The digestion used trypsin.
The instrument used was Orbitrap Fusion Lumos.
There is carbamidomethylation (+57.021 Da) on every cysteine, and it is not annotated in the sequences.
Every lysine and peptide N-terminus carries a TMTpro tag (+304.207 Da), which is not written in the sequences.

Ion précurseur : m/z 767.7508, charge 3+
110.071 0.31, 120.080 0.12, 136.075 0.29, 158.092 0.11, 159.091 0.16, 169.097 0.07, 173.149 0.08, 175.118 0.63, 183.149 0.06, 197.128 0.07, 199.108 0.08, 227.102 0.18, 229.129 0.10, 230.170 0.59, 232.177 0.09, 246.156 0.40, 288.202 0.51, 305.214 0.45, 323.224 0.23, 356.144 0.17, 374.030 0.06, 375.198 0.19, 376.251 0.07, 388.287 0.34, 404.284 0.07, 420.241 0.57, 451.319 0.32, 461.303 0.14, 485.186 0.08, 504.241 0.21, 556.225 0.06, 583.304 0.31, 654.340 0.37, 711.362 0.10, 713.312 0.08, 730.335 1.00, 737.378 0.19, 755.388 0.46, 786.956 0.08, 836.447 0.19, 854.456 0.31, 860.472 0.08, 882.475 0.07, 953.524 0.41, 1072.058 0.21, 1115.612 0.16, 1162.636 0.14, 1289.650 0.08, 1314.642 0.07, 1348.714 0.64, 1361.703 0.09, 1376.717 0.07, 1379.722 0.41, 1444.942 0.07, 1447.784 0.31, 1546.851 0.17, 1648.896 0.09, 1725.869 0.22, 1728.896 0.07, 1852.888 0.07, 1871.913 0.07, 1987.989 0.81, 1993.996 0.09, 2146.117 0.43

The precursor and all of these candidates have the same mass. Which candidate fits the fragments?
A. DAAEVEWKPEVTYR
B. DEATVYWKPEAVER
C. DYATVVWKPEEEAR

C, peptide DYATVVWKPEEEAR. b and y ions matched to peaks: 3 for A, 2 for B and 15 for C.

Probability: 0.99
Interpreted peaks: 730.335 is y6, 1348.714 is y8, 175.118 is y1, 420.241 is b1, 755.388 is b4, 305.214 is intact tag, 953.524 is b6, 246.156 is y2, 654.340 is b3, 854.456 is b5, 1447.784 is y9, 583.304 is b2, 136.075 is Y immonium, 504.241 is y4, 836.447 is b5-H2O, 737.378 is b4-H2O, 375.198 is y3, 227.102 is internal-PE, 356.144 is internal-PEE, 1546.851 is y10, 159.091 is W immonium, 1162.636 is y7, 158.092 is y1-NH3, 229.129 is y2-NH3, 485.186 is internal-PEEE, 199.108 is internal-PE-CO, 713.312 is y6-NH3, 556.225 is internal-PEEEA